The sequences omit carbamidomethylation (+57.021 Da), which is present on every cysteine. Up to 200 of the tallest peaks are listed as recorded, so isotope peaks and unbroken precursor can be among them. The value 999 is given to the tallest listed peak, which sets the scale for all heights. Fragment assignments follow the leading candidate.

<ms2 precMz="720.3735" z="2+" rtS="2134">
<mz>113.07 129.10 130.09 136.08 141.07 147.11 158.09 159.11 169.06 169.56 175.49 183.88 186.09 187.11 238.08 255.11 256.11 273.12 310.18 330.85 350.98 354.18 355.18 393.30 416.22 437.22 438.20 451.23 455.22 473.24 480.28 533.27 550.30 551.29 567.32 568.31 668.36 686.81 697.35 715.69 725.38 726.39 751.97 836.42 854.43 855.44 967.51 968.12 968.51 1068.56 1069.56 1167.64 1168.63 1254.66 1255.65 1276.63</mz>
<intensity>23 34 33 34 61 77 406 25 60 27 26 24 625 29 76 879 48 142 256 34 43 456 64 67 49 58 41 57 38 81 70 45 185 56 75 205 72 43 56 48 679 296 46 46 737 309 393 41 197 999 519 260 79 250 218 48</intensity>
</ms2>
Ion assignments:
- y1 +K, 147.11
- y2 +Y, 310.18
- y4 +AV, 480.28
- y5 +S, 567.32
- y6 +T, 668.36
- y7 +G, 725.38
- y8 +E, 854.43
- y9 +I, 967.51
- y10 +T, 1068.56
- y11 +V, 1167.64
- y12 +S, 1254.66
- b2 +NA, 186.09
- b3 +S, 273.12
- b5 +VT, 473.24
- y1-H2O, 129.10
- y1-NH3, 130.09
- y8-H2O, 836.42
- b2-NH3, 169.06
- b3-H2O, 255.11
- b4-H2O, 354.18
- b5-H2O, 455.22
- b6-H2O, 568.31
- b7-H2O, 697.35
- a2, 158.09
- internal SV-CO, 159.11
- internal SV, 187.11
- imm(Y), 136.08
- b3-H2O+i, 256.11
- b4-H2O+i, 355.18
- y7+i, 726.39
- y8+i, 855.44
- y9+i, 968.51
- y10+i, 1069.56
- y11+i, 1168.63
- y12+i, 1255.65
Top candidate: NASVTIEGTSAVYK
Estimated confidence: secure, 99%
Mods: none; Molecular formula: C62H102N16O23; Calculated mass: 1438.7304 Da; Error: +1.4 ppm; Observed mass: 1438.732 Da

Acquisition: The biological source of the sample is Homo sapiens. Precursors were fragmented using HCD.